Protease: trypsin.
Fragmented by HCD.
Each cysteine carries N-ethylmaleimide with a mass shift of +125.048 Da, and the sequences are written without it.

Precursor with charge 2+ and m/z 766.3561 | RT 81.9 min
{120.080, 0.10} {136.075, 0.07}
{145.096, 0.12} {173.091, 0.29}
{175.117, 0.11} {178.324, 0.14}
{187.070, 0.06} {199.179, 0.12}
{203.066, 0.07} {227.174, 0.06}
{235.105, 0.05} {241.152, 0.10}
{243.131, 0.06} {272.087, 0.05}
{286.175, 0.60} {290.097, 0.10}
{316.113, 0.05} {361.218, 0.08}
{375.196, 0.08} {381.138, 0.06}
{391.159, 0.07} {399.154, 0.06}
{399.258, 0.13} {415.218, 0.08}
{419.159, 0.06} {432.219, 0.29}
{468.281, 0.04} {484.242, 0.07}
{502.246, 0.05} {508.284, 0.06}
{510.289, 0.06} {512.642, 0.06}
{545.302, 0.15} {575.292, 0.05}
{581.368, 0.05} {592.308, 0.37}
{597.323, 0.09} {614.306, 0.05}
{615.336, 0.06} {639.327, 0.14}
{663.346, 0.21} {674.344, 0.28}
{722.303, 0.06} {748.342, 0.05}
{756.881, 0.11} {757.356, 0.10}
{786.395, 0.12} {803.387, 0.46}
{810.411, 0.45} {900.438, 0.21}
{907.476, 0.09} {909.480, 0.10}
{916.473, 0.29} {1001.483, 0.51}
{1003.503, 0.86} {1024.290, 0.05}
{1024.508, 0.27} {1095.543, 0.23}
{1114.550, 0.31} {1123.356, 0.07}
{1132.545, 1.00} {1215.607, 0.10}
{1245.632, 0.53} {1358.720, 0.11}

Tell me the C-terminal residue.
That is lysine (K).

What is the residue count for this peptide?
14 residues long.

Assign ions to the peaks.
{"592.308": "y5", "663.346": "y6", "810.411": "y7", "909.480": "y8", "1024.508": "y9", "1095.543": "y10", "203.066": "b2", "290.097": "b3", "722.303": "b7", "272.087": "b3-H2O", "419.159": "b4-H2O", "757.356": "precursor-H2O(2+)", "120.080": "immonium F"}

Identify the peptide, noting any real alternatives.
SDSFADVFAPFNSK
Assignment confidence: 99%
Probable second peptide in the scan: TALLESLEEIGAER [z=2] - b2 173.091, y1 175.117, b3 286.175, y3 375.196, b4 399.258, y4 432.219, y5 545.302, b6 615.336, y6 674.344, y7 803.387, y8 916.473, y9 1003.503, y10 1132.545, y11 1245.632, y12 1358.720